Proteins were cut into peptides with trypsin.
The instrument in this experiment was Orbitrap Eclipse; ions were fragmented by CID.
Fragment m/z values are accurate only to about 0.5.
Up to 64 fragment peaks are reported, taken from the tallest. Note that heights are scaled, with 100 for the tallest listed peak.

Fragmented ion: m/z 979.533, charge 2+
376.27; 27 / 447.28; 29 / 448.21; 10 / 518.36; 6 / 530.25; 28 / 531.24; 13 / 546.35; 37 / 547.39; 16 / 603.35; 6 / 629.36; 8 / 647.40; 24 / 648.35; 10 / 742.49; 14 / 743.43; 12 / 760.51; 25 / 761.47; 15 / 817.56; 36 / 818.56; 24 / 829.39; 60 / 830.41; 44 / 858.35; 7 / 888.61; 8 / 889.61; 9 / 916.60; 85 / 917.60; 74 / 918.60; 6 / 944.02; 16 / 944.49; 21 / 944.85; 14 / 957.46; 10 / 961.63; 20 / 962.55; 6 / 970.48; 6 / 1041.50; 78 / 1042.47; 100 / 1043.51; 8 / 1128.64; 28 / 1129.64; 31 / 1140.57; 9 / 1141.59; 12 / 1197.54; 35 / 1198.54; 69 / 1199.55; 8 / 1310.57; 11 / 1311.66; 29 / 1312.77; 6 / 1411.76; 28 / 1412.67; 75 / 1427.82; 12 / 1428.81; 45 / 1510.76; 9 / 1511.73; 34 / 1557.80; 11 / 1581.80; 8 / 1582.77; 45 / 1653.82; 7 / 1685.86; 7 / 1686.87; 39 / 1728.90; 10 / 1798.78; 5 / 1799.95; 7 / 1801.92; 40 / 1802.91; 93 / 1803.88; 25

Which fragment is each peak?
mz,ion
530.25,y4
829.39,y7
944.49,y8
1041.50,y9
1511.73,y13
1582.77,y14
376.27,b1
447.28,b2
1129.64,b8
1428.81,b11
1557.80,b12
1653.82,b13-17
889.61,a6
970.48,p-18^2
448.21,b2 isotope

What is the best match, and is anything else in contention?
[+304.2071]-AAPELMPDAVEELLR
Probability correct: 0.90
Other possibilities: [+304.2071]-AAVTLGVPDALDEEPR as its M+1 isotope - 0.05
Another sequence also explains some of the peaks.

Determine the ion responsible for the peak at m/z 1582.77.
The m/z 1582.77 peak is y14, meaning the last 14 residues (APELMPDAVEELLR), charge 1+.